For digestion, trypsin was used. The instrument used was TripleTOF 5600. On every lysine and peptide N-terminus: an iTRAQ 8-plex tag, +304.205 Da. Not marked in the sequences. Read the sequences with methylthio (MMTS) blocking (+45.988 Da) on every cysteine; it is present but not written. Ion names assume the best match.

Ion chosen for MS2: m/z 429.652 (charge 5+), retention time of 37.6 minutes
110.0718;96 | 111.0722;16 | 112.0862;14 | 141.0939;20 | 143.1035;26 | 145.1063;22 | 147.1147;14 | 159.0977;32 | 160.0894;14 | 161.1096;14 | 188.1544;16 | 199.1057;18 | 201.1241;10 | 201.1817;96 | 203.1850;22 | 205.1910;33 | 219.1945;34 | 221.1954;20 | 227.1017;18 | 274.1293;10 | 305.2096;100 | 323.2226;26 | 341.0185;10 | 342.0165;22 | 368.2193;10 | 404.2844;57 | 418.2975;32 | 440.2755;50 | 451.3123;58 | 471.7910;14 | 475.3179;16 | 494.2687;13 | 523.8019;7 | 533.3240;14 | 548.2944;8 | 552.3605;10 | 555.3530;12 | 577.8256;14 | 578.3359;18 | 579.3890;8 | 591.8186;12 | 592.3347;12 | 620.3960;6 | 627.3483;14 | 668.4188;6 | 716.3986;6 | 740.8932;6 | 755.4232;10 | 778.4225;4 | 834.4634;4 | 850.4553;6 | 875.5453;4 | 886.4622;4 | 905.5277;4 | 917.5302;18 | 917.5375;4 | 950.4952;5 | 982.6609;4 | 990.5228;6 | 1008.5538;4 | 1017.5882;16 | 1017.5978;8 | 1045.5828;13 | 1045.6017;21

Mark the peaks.
110.0718 H immonium, 451.3123 y1, 418.2975 b1, 1045.6017 b7, 627.3483 b9^2+, 112.0862 R-NH3 immonium, 533.3240 b2, 591.8186 b8^2+, 552.3605 y2, 1017.5978 a7, 917.5375 b5

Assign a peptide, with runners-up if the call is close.
IDRLDGAHAPELTK - 0.99

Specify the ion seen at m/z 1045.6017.
The ion b7 accounts for m/z 1045.6017: the first 7 residues (IDRLDGA), charge 1+.

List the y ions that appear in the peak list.
y1 and y2.

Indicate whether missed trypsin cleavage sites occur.
The peptide has 1, after R3.

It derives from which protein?
Glutaredoxin-3 (GLRX3, O76003), residues 97 to 110.